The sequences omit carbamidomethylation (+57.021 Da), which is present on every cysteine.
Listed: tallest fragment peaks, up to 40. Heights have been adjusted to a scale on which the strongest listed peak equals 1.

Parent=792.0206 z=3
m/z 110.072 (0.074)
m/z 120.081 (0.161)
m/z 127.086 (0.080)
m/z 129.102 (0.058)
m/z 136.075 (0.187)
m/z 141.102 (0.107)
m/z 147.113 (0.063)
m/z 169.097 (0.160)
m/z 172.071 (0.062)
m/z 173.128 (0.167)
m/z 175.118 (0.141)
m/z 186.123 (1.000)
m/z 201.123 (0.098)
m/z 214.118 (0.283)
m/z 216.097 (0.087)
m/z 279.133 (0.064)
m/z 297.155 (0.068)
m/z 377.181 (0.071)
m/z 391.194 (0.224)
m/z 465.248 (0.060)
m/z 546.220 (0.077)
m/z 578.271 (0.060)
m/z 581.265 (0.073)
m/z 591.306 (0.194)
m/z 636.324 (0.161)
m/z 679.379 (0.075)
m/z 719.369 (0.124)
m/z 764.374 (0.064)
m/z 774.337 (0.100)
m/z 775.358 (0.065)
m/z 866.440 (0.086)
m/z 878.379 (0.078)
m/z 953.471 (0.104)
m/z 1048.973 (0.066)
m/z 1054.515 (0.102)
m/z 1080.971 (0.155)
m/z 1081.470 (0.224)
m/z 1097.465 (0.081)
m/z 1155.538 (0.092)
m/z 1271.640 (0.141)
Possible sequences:
#1 NVYEIHQM(ox)CETSFQSISER	firm, 99%
Mods: oxidation on M8; Formula: C99H152N28O36S2; Mass error: +1.4 ppm; Matched intensity: 68%; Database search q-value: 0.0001; Order not shown by the fragments: N1-V2, E4-I5, H6-E10, S15-I16, S17-E18
Ions assigned: Imm-H at 110.07; Imm-F at 120.08; Imm-Y at 136.08; int(SI-CO) at 173.13; y_1 at 175.12; a_2 at 186.12; int(SI) at 201.12; b_2 at 214.12; int(QS) at 216.10; b_3 at 377.18; y_3 at 391.19; y_5 at 591.31; y_6 at 719.37; y_7 at 866.44; y_14++ at 878.38; y_8 at 953.47; y_17-CH4SO++ at 1048.97; y_9 at 1054.52; y_17++ at 1080.97; y_17++ M+1 at 1081.47

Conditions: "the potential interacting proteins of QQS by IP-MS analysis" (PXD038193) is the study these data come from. Sample organism: Arabidopsis thaliana. Protease for the digest: trypsin. For these measurements the instrument was LTQ and fragmentation was done by HCD.